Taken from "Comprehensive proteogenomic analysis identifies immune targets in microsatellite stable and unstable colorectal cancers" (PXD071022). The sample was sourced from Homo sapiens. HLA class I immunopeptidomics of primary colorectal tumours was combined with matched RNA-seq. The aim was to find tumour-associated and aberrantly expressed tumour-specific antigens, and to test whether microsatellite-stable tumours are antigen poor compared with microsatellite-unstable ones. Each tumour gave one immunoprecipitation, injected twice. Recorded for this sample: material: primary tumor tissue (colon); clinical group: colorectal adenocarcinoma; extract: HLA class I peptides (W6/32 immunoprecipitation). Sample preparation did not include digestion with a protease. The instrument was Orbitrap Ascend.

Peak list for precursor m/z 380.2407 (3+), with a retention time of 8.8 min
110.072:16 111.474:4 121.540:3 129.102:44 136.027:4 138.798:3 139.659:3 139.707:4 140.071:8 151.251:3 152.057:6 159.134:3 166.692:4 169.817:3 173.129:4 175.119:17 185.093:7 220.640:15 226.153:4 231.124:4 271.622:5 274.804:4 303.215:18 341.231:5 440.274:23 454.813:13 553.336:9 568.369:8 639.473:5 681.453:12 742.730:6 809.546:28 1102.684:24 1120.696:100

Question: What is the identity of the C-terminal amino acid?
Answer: The residue is arginine (R).

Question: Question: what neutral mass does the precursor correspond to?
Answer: It comes to 1137.700 Da, via (m/z − 1.00728) × 3.

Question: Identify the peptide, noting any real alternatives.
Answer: ETVKLKHKR
How sure: almost certain
Other possibilities: none found

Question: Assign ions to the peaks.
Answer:
mz,ion
110.072,immonium H
175.119,y1
220.640,y3(2+)
303.215,y2
341.231,y5(2+)
440.274,y3
454.813,y7(2+)
553.336,b5-18
568.369,y4
681.453,y5
809.546,y6

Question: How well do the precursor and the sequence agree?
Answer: +1.8 ppm, based on a calculated m/z of 380.2400.